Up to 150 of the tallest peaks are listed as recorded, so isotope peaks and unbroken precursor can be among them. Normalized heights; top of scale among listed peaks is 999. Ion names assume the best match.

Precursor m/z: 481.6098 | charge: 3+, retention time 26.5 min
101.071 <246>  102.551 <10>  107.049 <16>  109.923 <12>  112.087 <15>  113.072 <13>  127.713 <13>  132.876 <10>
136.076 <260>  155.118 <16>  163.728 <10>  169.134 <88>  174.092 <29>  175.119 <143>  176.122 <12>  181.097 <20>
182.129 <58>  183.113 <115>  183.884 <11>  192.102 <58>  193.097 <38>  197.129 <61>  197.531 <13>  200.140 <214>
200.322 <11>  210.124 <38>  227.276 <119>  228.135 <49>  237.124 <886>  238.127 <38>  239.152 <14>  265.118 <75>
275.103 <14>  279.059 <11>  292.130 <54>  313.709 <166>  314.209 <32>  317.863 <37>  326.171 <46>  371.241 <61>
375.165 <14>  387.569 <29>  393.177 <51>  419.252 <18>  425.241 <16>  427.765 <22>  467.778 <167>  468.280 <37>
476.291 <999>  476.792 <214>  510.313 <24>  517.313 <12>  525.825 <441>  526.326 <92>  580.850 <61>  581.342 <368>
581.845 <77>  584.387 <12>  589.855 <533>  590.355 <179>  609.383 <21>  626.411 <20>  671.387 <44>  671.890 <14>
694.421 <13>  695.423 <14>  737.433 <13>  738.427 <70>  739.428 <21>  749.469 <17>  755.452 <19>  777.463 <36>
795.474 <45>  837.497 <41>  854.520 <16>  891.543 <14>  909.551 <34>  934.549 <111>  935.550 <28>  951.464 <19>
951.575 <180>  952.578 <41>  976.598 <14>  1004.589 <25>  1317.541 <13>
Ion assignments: 175.119 is y(1), 371.241 is y(3), 626.411 is y(5), 313.709 is y(5)++, 755.452 is y(6), 854.520 is y(7), 427.765 is y(7)++, 951.575 is y(8), 476.291 is y(8)++, 525.825 is y(9)++, 589.855 is y(10)++, 671.387 is y(11)++, 265.118 is b(2), 393.177 is b(3), 510.313 is y(4)-NH3, 609.383 is y(5)-NH3, 738.427 is y(6)-NH3, 837.497 is y(7)-NH3, 419.252 is y(7)-NH3++, 934.549 is y(8)-NH3, 467.778 is y(8)-NH3++, 517.313 is y(9)-NH3++, 580.850 is y(10)-H2O++, 581.342 is y(10)-NH3++, 375.165 is b(3)-H2O, 237.124 is a(2), 169.134 is internal-VP-CO, 197.129 is internal-VP, 200.140 is internal-QV-CO, 228.135 is internal-QV, 292.130 is internal-YQ, 326.171 is internal-PVE, 425.241 is internal-VPVE, 101.071 is imm Q, 112.087 is imm R-NH3, 136.076 is imm Y, 176.122 is y(1) M+1, 238.127 is a(2) M+1, 314.209 is y(5)++ M+1, 468.280 is y(8)-NH3++ M+1, 476.792 is y(8)++ M+1, 526.326 is y(9)++ M+1, 581.845 is y(10)-NH3++ M+1, 590.355 is y(10)++ M+1, 671.890 is y(11)++ M+1, 739.428 is y(6)-NH3 M+1, 935.550 is y(8)-NH3 M+1, 952.578 is y(8) M+1
Possible peptides:
1. TYQVPVEVRPVR (secure)
Mods: none; Formula: C65H107N19O18; Theoretical neutral mass: 1441.8041 Da; Mass error: +2.4 ppm; Share of listed intensity explained: 87%; Neutral mass: 1441.808 Da; Specificity: one end was not made by the enzyme; Residues the ladder does not order: V8-R9, P10-V11

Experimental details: Enzyme: trypsin. Peptide fragmentation: HCD.